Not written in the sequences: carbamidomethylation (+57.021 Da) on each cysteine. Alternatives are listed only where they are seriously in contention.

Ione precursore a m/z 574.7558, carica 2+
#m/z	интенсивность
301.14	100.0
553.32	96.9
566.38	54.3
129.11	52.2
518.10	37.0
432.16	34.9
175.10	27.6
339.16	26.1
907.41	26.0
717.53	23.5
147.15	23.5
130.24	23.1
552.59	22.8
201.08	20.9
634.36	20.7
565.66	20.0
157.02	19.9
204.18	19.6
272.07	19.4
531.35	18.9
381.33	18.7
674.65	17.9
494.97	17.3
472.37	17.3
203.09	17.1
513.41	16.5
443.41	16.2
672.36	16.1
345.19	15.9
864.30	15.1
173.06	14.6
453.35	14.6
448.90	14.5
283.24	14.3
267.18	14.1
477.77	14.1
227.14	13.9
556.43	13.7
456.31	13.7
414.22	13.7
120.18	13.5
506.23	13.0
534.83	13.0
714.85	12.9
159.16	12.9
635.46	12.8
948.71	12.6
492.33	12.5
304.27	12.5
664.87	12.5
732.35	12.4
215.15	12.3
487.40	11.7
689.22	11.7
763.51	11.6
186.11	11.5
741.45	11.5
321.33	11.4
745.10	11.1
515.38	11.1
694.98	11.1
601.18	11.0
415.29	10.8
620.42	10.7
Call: SDDNWVMPGK
Certainty: 0.99
Calculated mass: 1147.4968 Da
Matched intensity: 30%
Bonds covered: 6 of 9
Measured neutral mass: 1147.497 Da
Order taken from the database: S1-D2, D3-N4, V6-M7
Peak identities: 129.11 y1-H2O; 147.15 y1; 159.16 Imm-W; 175.10 a2; 186.11 y2-H2O or b2-NH3; 203.09 b2; 204.18 y2; 283.24 y3-H2O; 301.14 y3; 414.22 y4-H2O or b4-H2O; 432.16 b4; 531.35 y5; 601.18 b5-NH3; 717.53 y6

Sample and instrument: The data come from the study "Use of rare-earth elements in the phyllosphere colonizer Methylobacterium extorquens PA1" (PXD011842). Source organism: Methylorubrum extorquens PA1. Conditions of this sample: strain: PA1; material: bacterial cells. The protein sample was treated with trypsin for digestion. Mass spectrometer Orbitrap Fusion, fragmentation HCD. MS2 resolution: low (0.5 m/z tolerance).